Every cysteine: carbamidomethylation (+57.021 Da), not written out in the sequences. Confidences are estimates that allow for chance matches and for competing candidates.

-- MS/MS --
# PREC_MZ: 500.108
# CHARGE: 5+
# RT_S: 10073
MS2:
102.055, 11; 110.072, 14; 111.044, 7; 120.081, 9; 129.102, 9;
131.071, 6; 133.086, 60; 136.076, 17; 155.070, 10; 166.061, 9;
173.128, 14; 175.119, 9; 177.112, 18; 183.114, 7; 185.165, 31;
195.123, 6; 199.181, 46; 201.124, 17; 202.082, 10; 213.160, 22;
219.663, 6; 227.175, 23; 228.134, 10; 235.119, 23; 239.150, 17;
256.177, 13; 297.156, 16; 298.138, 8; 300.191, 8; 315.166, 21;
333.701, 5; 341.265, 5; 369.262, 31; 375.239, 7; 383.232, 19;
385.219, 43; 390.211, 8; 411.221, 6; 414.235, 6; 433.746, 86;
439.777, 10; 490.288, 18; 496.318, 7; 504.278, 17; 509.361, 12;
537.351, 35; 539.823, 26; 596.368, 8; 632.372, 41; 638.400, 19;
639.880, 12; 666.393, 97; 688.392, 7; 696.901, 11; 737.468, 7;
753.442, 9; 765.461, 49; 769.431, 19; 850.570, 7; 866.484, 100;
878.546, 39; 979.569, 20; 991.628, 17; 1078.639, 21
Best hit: VRIPAEVLILNSIVLPHKELSR
Reliability: almost certain, 99%
Alternatives: none found
Monoisotopic mass: 2495.4952 Da
Backbone bonds with an ion: 18 of 21
Protein's organism: Homo sapiens
Stretches of unproven order: V1-R2, P4-A5, L20-S21
Marked peaks:
  866.484 y7
  666.393 b6
  433.746 y7 2+
  765.461 b7
  199.181 LI-CO internal
  385.219 y6 2+
  632.372 y5
  878.546 b8
  537.351 b5
  369.262 b3
  185.165 VL-CO internal
  539.823 y9 2+
  235.119 PH internal
  227.175 LI internal
  213.160 VL internal
  1078.639 y9
  315.166 LNS internal
  979.569 y8
  638.400 a6
  769.431 y6
  383.232 b7 2+
  490.288 y8 2+
  201.124 SI internal
  239.150 b2-NH3
  991.628 b9
  504.278 y4
  297.156 LNS-H2O internal
  110.072 imm H
  173.128 SI-CO internal
  256.177 b2
  639.880 y11 2+
  696.901 y12 2+
  102.055 imm E
  439.777 b8 2+
  228.134 LN internal
  202.082 NS internal
  753.442 y13 2+
  120.081 b2-NH3 2+
  175.119 y1
  596.368 y10 2+
  298.138 PAE internal
  300.191 SIV internal
  183.114 SI-H2O internal
  375.239 y3
  496.318 b9 2+
  737.468 a7
  688.392 y12-NH3 2+
  414.235 NSIV internal
  411.221 IPAE internal
  333.701 b6 2+
  341.265 a3

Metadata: Taxonomy: Homo sapiens. Sample details: material: breast tumour tissue (FFPE) spiked with super-SILAC mix. Cleaved with trypsin. Fragment ions were generated by HCD.